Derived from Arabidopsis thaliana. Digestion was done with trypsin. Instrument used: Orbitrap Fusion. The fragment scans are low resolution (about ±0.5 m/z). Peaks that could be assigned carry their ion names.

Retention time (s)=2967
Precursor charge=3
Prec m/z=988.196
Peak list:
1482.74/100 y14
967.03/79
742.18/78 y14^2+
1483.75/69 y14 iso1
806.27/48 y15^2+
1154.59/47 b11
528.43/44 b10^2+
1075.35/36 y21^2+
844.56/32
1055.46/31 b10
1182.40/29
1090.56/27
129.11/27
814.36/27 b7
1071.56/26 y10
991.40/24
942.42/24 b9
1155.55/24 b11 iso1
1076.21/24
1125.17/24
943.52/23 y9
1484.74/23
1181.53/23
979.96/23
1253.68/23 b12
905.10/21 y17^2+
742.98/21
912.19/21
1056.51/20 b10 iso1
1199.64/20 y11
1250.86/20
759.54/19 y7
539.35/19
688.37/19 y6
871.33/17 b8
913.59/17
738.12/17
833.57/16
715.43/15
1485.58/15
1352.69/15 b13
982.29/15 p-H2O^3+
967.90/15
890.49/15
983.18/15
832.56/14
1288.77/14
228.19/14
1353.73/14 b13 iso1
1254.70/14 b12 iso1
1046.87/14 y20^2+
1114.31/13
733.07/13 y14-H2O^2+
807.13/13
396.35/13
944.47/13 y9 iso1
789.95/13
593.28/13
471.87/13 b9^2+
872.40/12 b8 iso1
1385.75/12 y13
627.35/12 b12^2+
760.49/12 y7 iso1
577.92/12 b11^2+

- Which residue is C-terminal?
  Arginine (R)

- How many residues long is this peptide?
  Number of residues: 28.

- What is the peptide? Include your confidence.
  SM[Oxidation]TQHNVGALVVVKPGEQQALAGIITER
How sure: confident, 99%

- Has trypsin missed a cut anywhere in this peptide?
  Count: 0.